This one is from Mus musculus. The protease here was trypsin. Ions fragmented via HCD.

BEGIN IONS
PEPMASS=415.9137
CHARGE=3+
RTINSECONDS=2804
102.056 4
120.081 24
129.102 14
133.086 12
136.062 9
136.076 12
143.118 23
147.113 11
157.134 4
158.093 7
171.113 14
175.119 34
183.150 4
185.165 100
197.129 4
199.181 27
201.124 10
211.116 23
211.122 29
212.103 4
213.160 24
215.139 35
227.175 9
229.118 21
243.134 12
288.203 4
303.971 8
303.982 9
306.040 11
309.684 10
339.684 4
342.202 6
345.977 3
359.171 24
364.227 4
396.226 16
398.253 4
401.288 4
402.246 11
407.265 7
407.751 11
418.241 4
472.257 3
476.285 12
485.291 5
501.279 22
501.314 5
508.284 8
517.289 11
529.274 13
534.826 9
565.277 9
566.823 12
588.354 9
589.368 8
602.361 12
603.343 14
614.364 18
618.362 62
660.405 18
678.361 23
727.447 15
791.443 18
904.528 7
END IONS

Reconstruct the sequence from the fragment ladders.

Precursor: m/z 415.9137; charge: 3+; neutral mass: 1244.719 Da.

Starting from water plus a proton (19.018), the y series reads from the C-terminus:
y1 175.119: +156.101 = R
y3 418.241: +243.122 = a gap consistent with D + K, or R + S
y4 565.277: +147.036 = M(+15.99)
y5 678.361: +113.084 = L/I
y6 791.443: +113.082 = L/I
y7 904.528: +113.085 = L/I
Delta mass, final y ion to intact peptide (MH+): 341.20 = a stretch of undetermined residues

b series, reading in from the N-terminus, initial value a proton (1.007):
b2 213.160: +212.153 = a gap consistent with L/I + V
b3 342.202: +129.042 = E

Putting the steps together: [gap 212.153]ELLLM[Oxidation][gap 243.122]R. This is not a full sequence. Leu and Ile weigh the same, so both are written L.

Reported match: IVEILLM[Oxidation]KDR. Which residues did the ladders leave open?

- IV: calculated 212.152, observed 212.153
- KD: calculated 243.122, observed 243.122
Total: 1244.716 Da calculated, 1244.719 Da from the precursor.

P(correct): 0.99
Annotated peaks: y1+ (175.119), y3+ (418.241), y4+ (565.277), y5+ (678.361), y5++ (339.684), y6+ (791.443), y6++ (396.226), y7+ (904.528), y8++ (517.289), y9++ (566.823), b2+ (213.160), b3+ (342.202), y1-NH3+ (158.093), y4-CH4SO+ (501.279), y5-CH4SO+ (614.364), y6-CH4SO+ (727.447), y6-CH4SO++ (364.227), y8-CH4SO++ (485.291), y8-H2O++ (508.284), y9-CH4SO++ (534.826), a2+ (185.165), E immonium (102.056)